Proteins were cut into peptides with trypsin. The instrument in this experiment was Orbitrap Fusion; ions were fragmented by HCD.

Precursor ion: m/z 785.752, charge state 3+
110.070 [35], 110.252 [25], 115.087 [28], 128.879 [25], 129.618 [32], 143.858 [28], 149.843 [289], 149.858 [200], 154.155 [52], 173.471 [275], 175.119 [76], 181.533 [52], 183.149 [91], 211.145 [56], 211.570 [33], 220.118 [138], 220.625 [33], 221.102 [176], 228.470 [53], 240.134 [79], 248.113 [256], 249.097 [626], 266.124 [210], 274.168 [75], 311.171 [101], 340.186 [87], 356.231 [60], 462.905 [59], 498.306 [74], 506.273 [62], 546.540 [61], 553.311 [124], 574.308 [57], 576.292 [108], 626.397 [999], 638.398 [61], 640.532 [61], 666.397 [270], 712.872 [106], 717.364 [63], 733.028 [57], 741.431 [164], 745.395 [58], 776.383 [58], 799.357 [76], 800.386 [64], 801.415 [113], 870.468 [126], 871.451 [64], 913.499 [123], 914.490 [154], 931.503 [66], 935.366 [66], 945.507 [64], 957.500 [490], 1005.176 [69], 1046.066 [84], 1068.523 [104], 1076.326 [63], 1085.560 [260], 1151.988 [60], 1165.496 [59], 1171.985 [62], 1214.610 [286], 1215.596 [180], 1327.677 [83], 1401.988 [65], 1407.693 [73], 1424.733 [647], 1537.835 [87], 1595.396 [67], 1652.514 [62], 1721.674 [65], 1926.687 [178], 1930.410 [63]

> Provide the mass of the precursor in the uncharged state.
2354.234 Da, the result of (m/z minus 1.00728) times 3.

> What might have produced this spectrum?
1) QHPAAAK[+114.0429]LPLEQSEDPAGLIR (prob. 99%)

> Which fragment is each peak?
175.12: y1 +R, 626.40: y6, 741.43: y7 +D, 870.47: y8 +E, 957.50: y9 +S, 1085.56: y10 +Q, 1214.61: y11 +E, 1327.68: y12 +L, 1424.73: y13 +P, 712.87: y13^2, 1537.84: y14 +L, 266.12: b2 +QH, 576.29: b6, 931.50: b8 +K[+114.0429]L, 1068.52: y10-NH3, 1407.69: y13-NH3, 248.11: b2-H2O, 249.10: b2-NH3, 801.42: b7-NH3, 913.50: b8-H2O, 914.49: b8-NH3, 506.27: b9-NH3^2, 183.15: internal LP-CO, 211.15: internal LP, 240.13: internal PAA, 311.17: internal PAAA, 340.19: internal PLE, 356.23: internal K[+114.0429]L, 498.31: internal AAK[+114.0429]L, 553.31: internal PAAAK[+114.0429], 666.40: internal PAAAK[+114.0429]L, 110.07: H immonium